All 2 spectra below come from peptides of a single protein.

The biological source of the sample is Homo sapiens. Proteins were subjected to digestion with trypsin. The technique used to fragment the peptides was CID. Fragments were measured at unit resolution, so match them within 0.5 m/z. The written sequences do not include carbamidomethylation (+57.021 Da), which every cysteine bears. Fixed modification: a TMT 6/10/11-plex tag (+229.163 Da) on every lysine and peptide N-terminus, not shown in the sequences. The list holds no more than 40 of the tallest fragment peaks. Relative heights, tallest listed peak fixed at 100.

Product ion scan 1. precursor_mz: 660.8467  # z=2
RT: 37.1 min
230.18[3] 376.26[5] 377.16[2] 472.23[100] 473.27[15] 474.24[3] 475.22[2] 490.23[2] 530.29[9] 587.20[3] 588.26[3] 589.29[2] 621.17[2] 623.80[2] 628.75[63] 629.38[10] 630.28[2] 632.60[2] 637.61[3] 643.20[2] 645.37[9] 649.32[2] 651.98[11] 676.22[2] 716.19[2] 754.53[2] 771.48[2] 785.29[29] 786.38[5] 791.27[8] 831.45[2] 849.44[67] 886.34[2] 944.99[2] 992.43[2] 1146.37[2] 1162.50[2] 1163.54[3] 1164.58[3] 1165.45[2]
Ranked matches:
* M[+15.9949]LMLDPAER [good]
Annotation:
| m/z | ion |
|---|---|
| 472.23 | y(4) |
| 587.20 | y(5) |
| 490.23 | b(2) |
| 849.44 | b(5) |
| 1146.37 | b(8) |
| 651.98 | precursor-18^2+ |
| 473.27 | y(4) M+1 |

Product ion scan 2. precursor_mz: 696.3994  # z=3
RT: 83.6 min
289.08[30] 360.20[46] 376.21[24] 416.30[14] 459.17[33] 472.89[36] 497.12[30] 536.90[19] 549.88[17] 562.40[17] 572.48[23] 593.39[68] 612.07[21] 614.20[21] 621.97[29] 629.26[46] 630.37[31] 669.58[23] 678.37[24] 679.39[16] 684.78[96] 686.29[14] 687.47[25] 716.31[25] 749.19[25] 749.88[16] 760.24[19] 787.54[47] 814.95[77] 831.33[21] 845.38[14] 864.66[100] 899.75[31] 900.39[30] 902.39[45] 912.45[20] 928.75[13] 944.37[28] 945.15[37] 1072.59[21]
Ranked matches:
* LGGFGVAIQLGESGLVAGGR [firm]
Annotation:
| m/z | ion |
|---|---|
| 289.08 | y(3) |
| 360.20 | y(4) |
| 459.17 | y(5) |
| 629.26 | y(7) |
| 716.31 | y(8) |
| 845.38 | y(9) |
| 902.39 | y(10) |
| 572.48 | y(12)^2+ |
| 760.24 | b(6) |
| 831.33 | b(7) |
| 416.30 | b(7)^2+ |
| 944.37 | b(8) |
| 472.89 | b(8)^2+ |
| 1072.59 | b(9) |
| 536.90 | b(9)^2+ |
| 593.39 | b(10)^2+ |
| 621.97 | b(11)^2+ |
| 686.29 | b(12)^2+ |
| 814.95 | b(15)^2+ |
| 864.66 | b(16)^2+ |
| 899.75 | b(17)^2+ |
| 928.75 | b(18)^2+ |

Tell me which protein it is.
Peripheral plasma membrane protein CASK (CASK, O14936).

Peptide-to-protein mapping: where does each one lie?
LGGFGVAIQLGESGLVAGGR (160-179), MLMLDPAER (256-264).

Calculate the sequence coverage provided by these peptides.
Coverage by residue: 29 of 926 (3%).